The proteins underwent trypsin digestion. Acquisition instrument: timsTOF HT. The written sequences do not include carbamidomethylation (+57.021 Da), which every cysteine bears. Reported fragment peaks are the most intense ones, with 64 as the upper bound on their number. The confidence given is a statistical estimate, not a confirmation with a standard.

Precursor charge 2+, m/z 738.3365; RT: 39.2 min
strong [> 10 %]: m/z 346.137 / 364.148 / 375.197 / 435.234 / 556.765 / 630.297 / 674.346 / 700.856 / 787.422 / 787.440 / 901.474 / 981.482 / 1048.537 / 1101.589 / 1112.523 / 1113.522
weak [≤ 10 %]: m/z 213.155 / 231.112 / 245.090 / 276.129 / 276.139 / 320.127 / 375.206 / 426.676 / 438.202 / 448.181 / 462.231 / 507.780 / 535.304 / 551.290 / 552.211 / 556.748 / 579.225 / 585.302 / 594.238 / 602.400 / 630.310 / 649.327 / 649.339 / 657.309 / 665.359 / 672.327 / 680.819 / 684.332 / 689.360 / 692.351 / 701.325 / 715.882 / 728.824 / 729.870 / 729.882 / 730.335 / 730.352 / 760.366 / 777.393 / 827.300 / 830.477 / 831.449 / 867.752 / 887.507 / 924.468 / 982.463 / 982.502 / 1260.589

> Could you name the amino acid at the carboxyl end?
K (lysine).

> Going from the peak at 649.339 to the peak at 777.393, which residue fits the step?
The gap comes to 128.054. The residue that fits is glutamine (Q), residue mass 128.059.

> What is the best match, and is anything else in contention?
DTFMGFQDVCKK (firm, 99%)

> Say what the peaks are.
m/z 981.482: y8
m/z 435.234: y3
m/z 630.297: y10++
m/z 1113.522: y9 iso1
m/z 346.137: b3-H2O
m/z 364.148: b3
m/z 1112.523: y9
m/z 556.765: y9++
m/z 552.211: b5
m/z 680.819: y11++
m/z 924.468: y7
m/z 448.181: internal GFQD
m/z 777.393: y6
m/z 649.339: y5
m/z 760.366: y6-NH3

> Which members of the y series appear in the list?
y3, y5, y6, y7, y8, y9, y10 and y11.

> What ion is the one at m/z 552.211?
At m/z 552.211: b5, corresponding to the first 5 residues (DTFMG), charge 1+.